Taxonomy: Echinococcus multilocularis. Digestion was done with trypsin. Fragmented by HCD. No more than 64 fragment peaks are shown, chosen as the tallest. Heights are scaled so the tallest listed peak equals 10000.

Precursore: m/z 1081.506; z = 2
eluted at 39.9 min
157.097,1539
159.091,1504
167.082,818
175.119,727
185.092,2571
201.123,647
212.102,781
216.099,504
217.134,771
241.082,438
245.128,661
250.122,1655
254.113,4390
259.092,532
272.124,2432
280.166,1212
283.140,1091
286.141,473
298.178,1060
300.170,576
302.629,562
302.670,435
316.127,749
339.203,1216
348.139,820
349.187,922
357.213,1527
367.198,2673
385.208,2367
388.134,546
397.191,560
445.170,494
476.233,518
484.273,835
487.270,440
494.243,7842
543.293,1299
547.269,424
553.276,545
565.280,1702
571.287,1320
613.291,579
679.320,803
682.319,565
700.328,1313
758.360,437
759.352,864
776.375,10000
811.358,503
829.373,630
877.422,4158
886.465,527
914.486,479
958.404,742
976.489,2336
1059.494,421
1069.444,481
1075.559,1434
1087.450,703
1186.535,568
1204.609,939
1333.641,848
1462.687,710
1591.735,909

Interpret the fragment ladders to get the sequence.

With m/z 1081.506 and charge 2+, the precursor has a neutral mass of 2160.997 Da.

With water plus a proton (19.018) as the starting point, the y ladder from the C-terminus reads:
y(n) 250.122: +231.104 = a gap, not read here
y(n) 397.191: +147.069 = F
y(n) 494.243: +97.052 = P
y(n) 565.280: +71.037 = A
y(n) 679.320: +114.040 = N
y(n) 776.375: +97.055 = P
y(n) 877.422: +101.047 = T
y(n) 976.489: +99.067 = V
y(n) 1075.559: +99.070 = V
y(n) 1204.609: +129.050 = E
y(n) 1333.641: +129.032 = E
y(n) 1462.687: +129.046 = E
y(n) 1591.735: +129.048 = E
Subtract the last y ion from the whole peptide (MH+): 570.27 = a gap, not read here

b series | from N-terminus | start H+ (1.007):
b2 185.092: +184.085 = a gap, perhaps P + S
b3 272.124: +87.032 = S
b4 385.208: +113.084 = L/I
b5 571.287: +186.079 = W
b6 700.328: +129.041 = E
b7 829.373: +129.045 = E
b8 958.404: +129.031 = E
b9 1087.450: +129.046 = E
b10 1186.535: +99.085 = V

Combined: [184.085 Da]SLWEEEEVVTPNAPF[231.104 Da]. These steps give only the mass of each gap. Each L may be isoleucine.

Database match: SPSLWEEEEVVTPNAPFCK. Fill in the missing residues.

The gap of 184.085 is SP, calculated 184.085.
The gap of 231.104 is CK, calculated 231.104.
Peptide mass: 2161.004 Da (calculated).

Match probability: 0.99
Assignments: 157.10 -> a2, 159.09 -> imm(W), 167.08 -> b2-18, 185.09 -> b2, 201.12 -> SL internal, 212.10 -> PN internal, 217.13 -> PF-28 internal, 241.08 -> EE-18 internal, 245.13 -> PF internal, 250.12 -> y2, 254.11 -> b3-18, 259.09 -> EE internal, 272.12 -> b3, 280.17 -> PSL-18 internal, 283.14 -> PNA internal, 298.18 -> PSL internal, 300.17 -> LW internal, 316.13 -> WE internal, 348.14 -> PFC internal, 357.21 -> a4, 367.20 -> b4-18, 385.21 -> b4, 388.13 -> EEE internal, 397.19 -> y3, 445.17 -> WEE internal, 476.23 -> y4-18, 494.24 -> y4, 543.29 -> a5, 553.28 -> b5-18, 565.28 -> y5, 571.29 -> b5, 679.32 -> y6, 682.32 -> b6-18, 700.33 -> b6, 759.35 -> y7-17, 776.38 -> y7, 811.36 -> b7-18, 829.37 -> b7, 877.42 -> y8, 958.40 -> b8, 976.49 -> y9, 1069.44 -> b9-18, 1075.56 -> y10, 1087.45 -> b9, 1186.54 -> b10, 1204.61 -> y11, 1333.64 -> y12, 1462.69 -> y13, 1591.74 -> y14